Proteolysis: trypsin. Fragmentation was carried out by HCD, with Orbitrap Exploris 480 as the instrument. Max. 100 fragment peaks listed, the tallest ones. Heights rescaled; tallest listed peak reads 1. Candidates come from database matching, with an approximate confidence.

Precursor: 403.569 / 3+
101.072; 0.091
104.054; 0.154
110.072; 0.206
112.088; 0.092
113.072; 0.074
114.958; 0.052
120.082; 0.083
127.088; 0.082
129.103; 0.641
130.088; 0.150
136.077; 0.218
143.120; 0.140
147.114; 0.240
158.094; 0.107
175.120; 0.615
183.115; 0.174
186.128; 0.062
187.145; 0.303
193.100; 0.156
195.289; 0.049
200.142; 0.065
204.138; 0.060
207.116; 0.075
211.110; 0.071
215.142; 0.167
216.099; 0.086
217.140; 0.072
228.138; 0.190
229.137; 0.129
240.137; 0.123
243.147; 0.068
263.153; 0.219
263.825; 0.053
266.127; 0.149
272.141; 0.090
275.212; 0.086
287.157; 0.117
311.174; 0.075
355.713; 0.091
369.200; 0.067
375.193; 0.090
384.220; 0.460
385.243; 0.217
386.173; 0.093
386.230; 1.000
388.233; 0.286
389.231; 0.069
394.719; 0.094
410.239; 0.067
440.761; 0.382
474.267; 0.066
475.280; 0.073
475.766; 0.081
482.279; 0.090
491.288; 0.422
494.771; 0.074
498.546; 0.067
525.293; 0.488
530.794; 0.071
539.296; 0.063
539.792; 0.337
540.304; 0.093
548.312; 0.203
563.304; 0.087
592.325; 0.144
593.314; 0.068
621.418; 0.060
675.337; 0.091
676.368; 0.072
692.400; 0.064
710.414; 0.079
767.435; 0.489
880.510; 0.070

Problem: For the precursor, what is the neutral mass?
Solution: M = (m/z − 1.00728) × 3 = 1207.685 Da.

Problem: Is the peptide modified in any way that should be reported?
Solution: Modifications to report: none.

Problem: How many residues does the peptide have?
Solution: 12 residues long.

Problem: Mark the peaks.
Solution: 110.072: imm(H) | 112.088: imm(R-NH3) | 158.094: y1-NH3 | 175.120: y1 | 186.128: int. GK | 187.145: int. TL-CO | 200.142: a2 | 211.110: b2-NH3 | 215.142: int. TL | 216.099: int. NT | 228.138: b2 | 243.147: int. GGK | 263.153: y5++ | 311.174: b3-H2O | 355.713: y7++ | 384.220: y8++ | 388.233: y4 | 440.761: y9++ | 482.279: y10-H2O++ | 491.288: y10++ | 525.293: y5 | 539.296: y11-H2O++ | 539.792: y11-NH3++ | 548.312: y11++ | 710.414: y7 | 767.435: y8 | 880.510: y9

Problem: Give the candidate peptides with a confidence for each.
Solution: LNTLGGKHGVGR
Match probability: 0.99

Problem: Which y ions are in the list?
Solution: y1, y4, y5, y7, y8, y9, y10 and y11.